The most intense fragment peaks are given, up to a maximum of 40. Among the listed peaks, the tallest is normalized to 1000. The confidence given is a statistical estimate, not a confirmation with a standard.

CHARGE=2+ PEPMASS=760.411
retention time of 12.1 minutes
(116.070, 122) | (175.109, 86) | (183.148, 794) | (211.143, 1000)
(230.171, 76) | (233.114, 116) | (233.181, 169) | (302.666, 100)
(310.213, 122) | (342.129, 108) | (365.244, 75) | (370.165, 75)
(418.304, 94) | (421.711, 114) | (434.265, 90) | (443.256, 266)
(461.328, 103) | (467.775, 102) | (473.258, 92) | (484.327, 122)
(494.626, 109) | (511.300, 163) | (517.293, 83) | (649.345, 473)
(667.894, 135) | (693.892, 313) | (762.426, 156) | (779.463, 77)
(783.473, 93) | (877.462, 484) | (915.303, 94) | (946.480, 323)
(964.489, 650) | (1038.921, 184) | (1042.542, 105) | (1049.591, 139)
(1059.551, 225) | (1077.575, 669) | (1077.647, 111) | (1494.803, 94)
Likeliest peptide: [TMTpro]-ETNLDSLPLVD - very strong
Mods: a TMTpro tag on the N-terminus | Monoisotopic mass: 1518.8102 Da | Bond coverage: 7 of 10 | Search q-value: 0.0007 | Protein: Vimentin (VIM, P08670) | Position in protein: 425-435 | Organism: Homo sapiens | Precursor neutral mass: 1518.807 Da | Order not shown by the fragments: T2-N3, P8-L9, V10-D11
Fragment annotation: int. LP-CO = 183.148 | int. LP = 211.143 | y2+ = 233.114 | int. PLV = 310.213 | b1+ = 434.265 | y4+ = 443.256 | b2-H2O+ = 517.293 | b3+ = 649.345 | b4+ = 762.426 | b5+ = 877.462 | b6-H2O+ = 946.480 | b6+ = 964.489 | b7-H2O+ = 1059.551 | b7+ = 1077.575

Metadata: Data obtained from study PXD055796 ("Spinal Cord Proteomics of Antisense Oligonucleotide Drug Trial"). The analysed material came from Homo sapiens. Conditions of this sample: run type: fraction series; material: spinal cord tissue; extract: high-pH reversed-phase peptide fraction; fraction: 49. enzyme=trypsin. Acquisition details: instrument Orbitrap Astral, fragmentation HCD.